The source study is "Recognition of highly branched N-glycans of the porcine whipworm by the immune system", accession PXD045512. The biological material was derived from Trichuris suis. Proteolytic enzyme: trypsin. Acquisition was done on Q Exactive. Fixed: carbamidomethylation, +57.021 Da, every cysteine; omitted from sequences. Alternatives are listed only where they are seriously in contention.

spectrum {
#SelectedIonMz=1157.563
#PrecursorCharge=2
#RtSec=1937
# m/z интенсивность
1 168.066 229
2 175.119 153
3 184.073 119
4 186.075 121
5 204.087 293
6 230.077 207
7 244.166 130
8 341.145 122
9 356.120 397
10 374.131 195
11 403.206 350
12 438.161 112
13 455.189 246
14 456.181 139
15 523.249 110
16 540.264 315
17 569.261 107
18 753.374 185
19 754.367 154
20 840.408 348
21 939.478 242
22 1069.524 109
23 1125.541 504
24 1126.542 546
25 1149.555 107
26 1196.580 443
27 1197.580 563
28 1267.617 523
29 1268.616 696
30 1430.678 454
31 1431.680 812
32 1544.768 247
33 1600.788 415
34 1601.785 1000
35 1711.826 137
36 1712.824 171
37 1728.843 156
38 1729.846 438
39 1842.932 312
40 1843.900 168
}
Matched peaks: y1 175.119, b2 230.077, b4-H2O 356.120, b4 374.131, y4 403.206, b5-H2O 455.189, y5 540.264, b6-NH3 569.261, y8 753.374, y9 840.408, y10 939.478, y12 1125.541, y12 iso1 1126.542, y13 1196.580, y13 iso1 1197.580, y14 1267.617, y14 iso1 1268.616, y15 1430.678, y17 1600.788, y18-NH3 1711.826, y18-NH3 iso1 1712.824, y18 1728.843
Proposed sequence: NDGSVLQGLYAAGEVSGGVHGGNR
Match probability: 0.99
Modifications: none | Molecular formula: C96H152N32O35 | Calculated monoisotopic mass: 2313.1098 Da | Explained intensity: 61% | Cleavages seen: 14 of 23 | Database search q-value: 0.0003 | Species: Trichuris suis | Stretches of unproven order: N1-D2, G3-S4, V5-L6, G8-L9, G13-E14, G17-V19, G21-N23